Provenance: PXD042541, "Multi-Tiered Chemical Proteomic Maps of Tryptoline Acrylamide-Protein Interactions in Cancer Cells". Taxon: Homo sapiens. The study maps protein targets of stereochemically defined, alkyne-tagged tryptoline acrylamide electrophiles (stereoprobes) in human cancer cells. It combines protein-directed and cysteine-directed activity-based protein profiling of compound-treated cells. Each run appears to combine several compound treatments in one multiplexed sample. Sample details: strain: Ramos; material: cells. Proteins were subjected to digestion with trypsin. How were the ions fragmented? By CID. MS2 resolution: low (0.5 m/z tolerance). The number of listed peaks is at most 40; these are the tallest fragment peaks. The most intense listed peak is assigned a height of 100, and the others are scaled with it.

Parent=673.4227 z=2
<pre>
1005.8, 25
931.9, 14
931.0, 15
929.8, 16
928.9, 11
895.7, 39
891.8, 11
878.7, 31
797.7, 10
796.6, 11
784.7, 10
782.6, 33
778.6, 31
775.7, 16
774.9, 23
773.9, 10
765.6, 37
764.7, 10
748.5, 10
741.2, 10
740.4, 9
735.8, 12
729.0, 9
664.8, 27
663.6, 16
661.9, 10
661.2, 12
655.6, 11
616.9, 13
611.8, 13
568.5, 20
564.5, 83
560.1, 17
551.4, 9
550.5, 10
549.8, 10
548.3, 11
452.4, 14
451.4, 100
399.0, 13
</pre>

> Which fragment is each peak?
y1 451.4
y2 564.5
b8 895.7
b7-NH3 765.6
b7 782.6
b8-NH3 878.7
y4 778.6
precursor-H2O 2+ 664.8
y6 1005.8
b5 568.5
y7 2+ 560.1
y3 663.6
y1 13C 452.4
y5 891.8
b5-H2O 550.5

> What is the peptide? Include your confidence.
1. NLLNLDVIK[+304.2071] [0.99]

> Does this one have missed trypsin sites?
No site was missed.

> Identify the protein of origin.
WD repeat-containing protein 36 (WDR36, Q8NI36), residues 708 to 716.

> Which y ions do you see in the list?
y1, y2, y3, y4, y5, y6 and y7.

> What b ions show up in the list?
b5, b7 and b8.